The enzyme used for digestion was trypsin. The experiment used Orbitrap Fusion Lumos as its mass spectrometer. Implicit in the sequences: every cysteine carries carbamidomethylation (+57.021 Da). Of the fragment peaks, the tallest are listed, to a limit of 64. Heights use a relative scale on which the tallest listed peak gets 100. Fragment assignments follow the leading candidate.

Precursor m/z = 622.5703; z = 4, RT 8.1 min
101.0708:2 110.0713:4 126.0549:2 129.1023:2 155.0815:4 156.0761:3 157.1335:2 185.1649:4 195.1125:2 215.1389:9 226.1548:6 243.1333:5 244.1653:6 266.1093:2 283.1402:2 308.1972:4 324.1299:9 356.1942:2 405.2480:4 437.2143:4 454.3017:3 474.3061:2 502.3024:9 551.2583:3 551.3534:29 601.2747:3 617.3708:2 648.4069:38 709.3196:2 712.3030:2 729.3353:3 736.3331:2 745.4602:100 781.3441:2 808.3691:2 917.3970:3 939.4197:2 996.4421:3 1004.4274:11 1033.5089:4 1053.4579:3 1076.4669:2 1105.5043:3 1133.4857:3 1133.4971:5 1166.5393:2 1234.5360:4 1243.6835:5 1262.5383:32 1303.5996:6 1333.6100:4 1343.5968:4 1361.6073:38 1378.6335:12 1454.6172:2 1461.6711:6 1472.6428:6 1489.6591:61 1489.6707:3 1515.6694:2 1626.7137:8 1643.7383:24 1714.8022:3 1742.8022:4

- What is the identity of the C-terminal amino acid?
  K (lysine).

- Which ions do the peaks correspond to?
  101.0708 = imm. Q, 110.0713 = imm. H, 129.1023 = y(1)-H2O, 155.0815 = int PG, 195.1125 = int PP, 226.1548 = y(2)-H2O, 244.1653 = y(2), 283.1402 = int QPG, 308.1972 = int PPL, 324.1299 = b(3), 405.2480 = int PPPL, 437.2143 = b(4), 454.3017 = y(4), 502.3024 = int PPPPL, 551.2583 = b(5), 551.3534 = y(5), 648.4069 = y(6), 736.3331 = b(13)-H2O²⁺, 745.4602 = y(7), 781.3441 = b(7), 996.4421 = b(9), 1105.5043 = a(10), 1133.4971 = b(10), 1234.5360 = a(11), 1262.5383 = b(11), 1333.6100 = a(12), 1343.5968 = b(12)-H2O, 1361.6073 = b(12), 1461.6711 = a(13), 1472.6428 = b(13)-NH3, 1489.6707 = b(13), 1626.7137 = b(15)-NH3, 1643.7383 = b(15), 1714.8022 = a(16), 1742.8022 = b(16)

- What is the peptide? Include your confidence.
  GEHLNTEQSHEVQPGVPPPPLPK 99%

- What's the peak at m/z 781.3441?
  It is b(7) at m/z 781.3441: the first 7 residues (GEHLNTE), charge 1+.

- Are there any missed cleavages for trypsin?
  Zero.

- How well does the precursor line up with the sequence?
  Against the calculated m/z of 622.5711, the error is -1.3 ppm.

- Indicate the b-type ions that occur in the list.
  b3, b4, b5, b7, b9, b10, b11, b12, b13, b15 and b16.